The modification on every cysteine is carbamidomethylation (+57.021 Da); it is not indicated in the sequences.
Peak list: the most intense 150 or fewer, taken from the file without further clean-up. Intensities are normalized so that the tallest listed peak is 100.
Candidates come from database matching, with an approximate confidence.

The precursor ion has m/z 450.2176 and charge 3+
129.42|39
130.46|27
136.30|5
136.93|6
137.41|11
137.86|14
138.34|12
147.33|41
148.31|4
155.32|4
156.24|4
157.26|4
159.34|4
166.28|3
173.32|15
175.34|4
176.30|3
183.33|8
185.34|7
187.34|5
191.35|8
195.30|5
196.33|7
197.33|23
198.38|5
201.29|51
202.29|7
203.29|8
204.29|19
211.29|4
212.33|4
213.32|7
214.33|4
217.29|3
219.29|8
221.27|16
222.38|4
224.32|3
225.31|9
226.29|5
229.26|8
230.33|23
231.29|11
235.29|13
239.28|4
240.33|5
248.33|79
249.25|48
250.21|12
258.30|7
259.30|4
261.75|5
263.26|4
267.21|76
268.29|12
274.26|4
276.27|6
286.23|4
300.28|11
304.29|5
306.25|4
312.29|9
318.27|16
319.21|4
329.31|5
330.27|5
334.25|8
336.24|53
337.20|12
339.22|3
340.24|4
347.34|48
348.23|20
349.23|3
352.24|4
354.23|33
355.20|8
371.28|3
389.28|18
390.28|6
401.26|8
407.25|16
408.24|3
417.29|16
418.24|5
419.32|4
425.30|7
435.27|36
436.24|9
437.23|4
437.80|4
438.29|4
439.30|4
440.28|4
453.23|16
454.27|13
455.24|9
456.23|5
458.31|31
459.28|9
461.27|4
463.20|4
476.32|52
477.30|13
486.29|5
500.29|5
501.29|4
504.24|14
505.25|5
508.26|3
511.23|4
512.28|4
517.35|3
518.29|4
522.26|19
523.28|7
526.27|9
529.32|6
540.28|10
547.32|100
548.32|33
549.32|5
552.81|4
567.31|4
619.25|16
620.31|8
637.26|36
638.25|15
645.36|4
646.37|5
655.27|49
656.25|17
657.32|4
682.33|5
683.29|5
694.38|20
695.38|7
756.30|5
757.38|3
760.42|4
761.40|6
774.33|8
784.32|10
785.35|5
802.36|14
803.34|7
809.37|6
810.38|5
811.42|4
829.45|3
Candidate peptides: {"EHSVSDFAEVTK": 0.99}
Modifications: none
Calculated mass: 1347.6307 Da
Precursor error: +0.2 ppm
Bonds covered: 10 of 11
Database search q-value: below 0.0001
Protein match: Large ribosomal subunit protein uL2 (rplB, Q110B0)
Location: 15-26
Order not shown by the fragments: E1-H2
Peak annotations: 147.33 [y1+] | 248.33 [y2+] | 347.34 [y3+] | 476.32 [y4+] | 547.32 [y5+] | 694.38 [y6+] | 267.21 [b2+] | 354.23 [b3+] | 453.23 [b4+] | 540.28 [b5+] | 655.27 [b6+] | 802.36 [b7+] | 336.24 [b3-H2O+] | 435.27 [b4-H2O+] | 522.26 [b5-H2O+] | 355.20 [b3+ 13C] | 436.24 [b4-H2O+ 13C] | 477.30 [y4+ 13C] | 523.28 [b5-H2O+ 13C] | 548.32 [y5+ 13C] | 656.25 [b6+ 13C] | 695.38 [y6+ 13C] | 803.34 [b7+ 13C]

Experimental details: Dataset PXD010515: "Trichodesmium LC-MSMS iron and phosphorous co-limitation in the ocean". Species: Trichodesmium erythraeum IMS101. Conditions of this sample: strain: IMS101. Proteins were proteolysed with trypsin. What were the spectra measured on? Orbitrap Fusion. Expect fragment mass errors of up to 0.5 m/z.